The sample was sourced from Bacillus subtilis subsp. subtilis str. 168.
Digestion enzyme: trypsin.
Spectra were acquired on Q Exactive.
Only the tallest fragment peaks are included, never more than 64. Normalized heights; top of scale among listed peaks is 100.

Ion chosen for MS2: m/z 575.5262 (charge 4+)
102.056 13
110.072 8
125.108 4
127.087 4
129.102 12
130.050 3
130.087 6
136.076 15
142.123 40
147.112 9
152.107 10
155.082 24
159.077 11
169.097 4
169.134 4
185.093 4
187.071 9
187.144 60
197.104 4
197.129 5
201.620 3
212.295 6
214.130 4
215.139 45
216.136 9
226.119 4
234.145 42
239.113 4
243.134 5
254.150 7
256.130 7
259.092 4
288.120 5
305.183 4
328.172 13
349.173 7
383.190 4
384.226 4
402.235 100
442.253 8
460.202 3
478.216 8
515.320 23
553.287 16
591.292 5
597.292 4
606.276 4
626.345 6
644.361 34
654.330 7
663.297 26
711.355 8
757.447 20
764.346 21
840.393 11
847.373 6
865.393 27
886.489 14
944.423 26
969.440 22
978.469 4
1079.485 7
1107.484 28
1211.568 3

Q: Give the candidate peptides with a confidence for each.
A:
1. ITPGVEAHTHDYITTGQEDSK, 0.99

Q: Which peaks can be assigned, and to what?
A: Imm-E = 102.056, Imm-H = 110.072, y(1)-H2O = 129.102, y(1)-NH3 = 130.087, Imm-Y = 136.076, y(1) = 147.112, a(2) = 187.144, b(2)-H2O = 197.129, b(2) = 215.139, y(2)-H2O = 216.136, y(2) = 234.145, int. PGV = 254.150, int. TPG = 256.130, y(3) = 349.173, y(4)-H2O = 460.202, y(4) = 478.216, int. PGVEAH = 591.292, y(5) = 606.276, y(6) = 663.297, y(7) = 764.346, y(8) = 865.393, y(9) = 978.469

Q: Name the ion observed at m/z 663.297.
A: Peak at m/z 663.297, assigned y(6): the last 6 residues (GQEDSK), charge 1+.

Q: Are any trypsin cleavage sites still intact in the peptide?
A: No.